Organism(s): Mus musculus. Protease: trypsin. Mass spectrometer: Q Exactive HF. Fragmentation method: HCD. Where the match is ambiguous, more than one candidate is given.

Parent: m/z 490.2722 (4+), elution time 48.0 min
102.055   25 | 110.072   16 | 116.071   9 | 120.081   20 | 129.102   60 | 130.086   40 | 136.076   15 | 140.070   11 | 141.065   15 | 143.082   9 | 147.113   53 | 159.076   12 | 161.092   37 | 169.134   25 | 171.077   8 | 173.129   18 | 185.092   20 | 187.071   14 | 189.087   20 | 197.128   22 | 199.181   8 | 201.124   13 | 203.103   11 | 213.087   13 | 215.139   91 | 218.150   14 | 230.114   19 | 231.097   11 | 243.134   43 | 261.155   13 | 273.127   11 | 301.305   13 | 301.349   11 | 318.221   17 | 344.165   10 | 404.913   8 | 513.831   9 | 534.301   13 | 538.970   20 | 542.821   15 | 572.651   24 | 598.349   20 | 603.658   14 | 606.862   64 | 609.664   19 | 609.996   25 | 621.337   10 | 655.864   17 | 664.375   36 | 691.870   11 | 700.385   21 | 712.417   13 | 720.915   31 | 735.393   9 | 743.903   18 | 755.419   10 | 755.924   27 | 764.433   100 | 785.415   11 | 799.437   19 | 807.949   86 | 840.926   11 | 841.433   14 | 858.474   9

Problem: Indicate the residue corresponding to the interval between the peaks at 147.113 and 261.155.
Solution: The separation is 114.042, consistent with asparagine (N) at residue mass 114.043.

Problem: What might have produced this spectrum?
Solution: IETSSLDGENRRILINK
Posterior probability: 99%

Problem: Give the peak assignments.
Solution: 102.06 [imm(E)]; 129.10 [y1-H2O+]; 130.09 [y1-NH3+]; 147.11 [y1+]; 159.08 [internal GE-CO]; 161.09 [internal TS-CO]; 171.08 [internal TS-H2O]; 173.13 [internal SL-CO]; 187.07 [internal GE]; 189.09 [internal TS]; 201.12 [internal SL]; 203.10 [internal ET-CO]; 213.09 [internal ET-H2O]; 215.14 [a2+]; 231.10 [internal ET]; 243.13 [b2+]; 261.16 [y2+]; 404.91 [y10+++]; 513.83 [y8++]; 538.97 [y14+++]; 572.65 [y15+++]; 598.35 [y10-NH3++]; 606.86 [y10++]; 655.86 [y11-NH3++]; 664.38 [y11++]; 720.92 [y12++]; 755.92 [y13-NH3++]; 764.43 [y13++]; 799.44 [y14-NH3++]; 807.95 [y14++]; 858.47 [y15++]

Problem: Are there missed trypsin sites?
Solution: Yes: after R11 and R12 (2 in all).

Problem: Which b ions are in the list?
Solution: b2.

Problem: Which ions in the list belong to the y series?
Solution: y1, y2, y8, y10, y11, y12, y13, y14 and y15.

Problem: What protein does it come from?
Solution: Nidogen-2 (Nid2, O88322), residues 1283 to 1299 (not unique: other genes encoding it, 1).